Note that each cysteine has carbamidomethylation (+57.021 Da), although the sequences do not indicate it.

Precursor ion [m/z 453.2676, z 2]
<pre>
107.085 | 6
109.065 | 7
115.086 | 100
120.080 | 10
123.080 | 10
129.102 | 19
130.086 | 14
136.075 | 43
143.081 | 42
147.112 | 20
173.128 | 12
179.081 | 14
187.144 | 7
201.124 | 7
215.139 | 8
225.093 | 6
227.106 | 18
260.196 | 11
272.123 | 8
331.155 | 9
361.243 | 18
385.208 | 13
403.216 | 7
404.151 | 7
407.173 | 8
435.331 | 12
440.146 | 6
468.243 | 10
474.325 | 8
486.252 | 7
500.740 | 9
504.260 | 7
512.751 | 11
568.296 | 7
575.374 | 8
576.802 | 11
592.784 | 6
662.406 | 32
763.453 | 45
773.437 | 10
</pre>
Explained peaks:
mz,ion
147.112,y1
260.196,y2
361.243,y3
474.325,y4
575.374,y5
662.406,y6
763.453,y7
143.081,b1
129.102,y1-H2O
130.086,y1-NH3
115.086,a1
187.144,internal-TL-CO
215.139,internal-TL
403.216,internal-TSTL
Candidate: (+43.01)-VTSTLTIK, 90%
PTMs: carbamylation on the N-terminus
Calculated mass: 904.5229 Da
Precursor error: -2.5 ppm
Precursor neutral mass: 904.521 Da
Order not shown by the fragments: none

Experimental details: Species in the dataset: Mycobacterium tuberculosis and Homo sapiens. Sample conditions: material: blood plasma; extract: FASP tryptic digest. Enzyme: trypsin. Acquisition: HCD on Q Exactive.